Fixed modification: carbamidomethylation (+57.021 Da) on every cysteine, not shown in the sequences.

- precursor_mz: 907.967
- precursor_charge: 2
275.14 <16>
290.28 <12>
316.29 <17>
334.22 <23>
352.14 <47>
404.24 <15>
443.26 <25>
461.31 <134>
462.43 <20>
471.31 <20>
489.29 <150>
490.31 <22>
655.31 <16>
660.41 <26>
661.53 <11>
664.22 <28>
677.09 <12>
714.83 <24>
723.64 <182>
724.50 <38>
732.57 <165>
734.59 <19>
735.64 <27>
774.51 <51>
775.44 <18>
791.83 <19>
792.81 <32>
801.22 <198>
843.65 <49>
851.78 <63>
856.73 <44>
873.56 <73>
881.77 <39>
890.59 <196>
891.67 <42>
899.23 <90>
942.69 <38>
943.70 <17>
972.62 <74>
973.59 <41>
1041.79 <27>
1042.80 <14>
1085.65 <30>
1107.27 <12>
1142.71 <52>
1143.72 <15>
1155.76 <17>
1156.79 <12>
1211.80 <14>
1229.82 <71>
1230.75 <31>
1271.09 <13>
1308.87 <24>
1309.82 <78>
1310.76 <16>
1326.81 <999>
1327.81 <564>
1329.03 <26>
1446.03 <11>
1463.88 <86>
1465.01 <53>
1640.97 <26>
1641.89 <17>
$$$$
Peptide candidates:
1. ITHHPSGIVVNNQNER	0.99
Mods: none
Formula: C76H123N27O25
Bond coverage: 12 of 15
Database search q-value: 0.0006
Protein: Peptide chain release factor 2 (prfB, Q99VM1)
Taxon: Staphylococcus aureus
Precursor neutral mass: 1813.919 Da
Ions assigned:
660.41	y5
774.51	y6
873.56	y7
972.62	y8
1085.65	y9
1142.71	y10
1229.82	y11
1326.81	y12
664.22	y12^2
1463.88	y13
732.57	y13^2
801.22	y14^2
851.78	y15^2
489.29	b4
843.65	b8
942.69	b9
1041.79	b10
1155.76	b11
1640.97	b15
1308.87	y12-H2O
1309.82	y12-NH3
723.64	y13-H2O^2
334.22	b3-H2O
471.31	b4-H2O
461.31	a4
899.23	parent-H2O^2
490.31	b4+i
661.53	y5+i
775.44	y6+i
943.70	b9+i
973.59	y8+i
1042.80	b10+i
1143.72	y10+i
1156.79	b11+i
1230.75	y11+i
1310.76	y12-NH3+i
1327.81	y12+i
1465.01	y13+i
1641.89	b15+i

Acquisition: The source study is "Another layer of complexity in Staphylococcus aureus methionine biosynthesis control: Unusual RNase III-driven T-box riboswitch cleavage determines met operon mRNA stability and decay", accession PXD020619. Organism of origin: Staphylococcus aureus subsp. aureus str. Newman. Sample conditions: strain: Newman; material: cells; medium: chemically defined medium without methionine; treatment: methionine addition after methionine deprivation; dose: 10 mM methionine. Proteins were digested with trypsin. Fragment masses are of low resolution, good to about 0.5 m/z.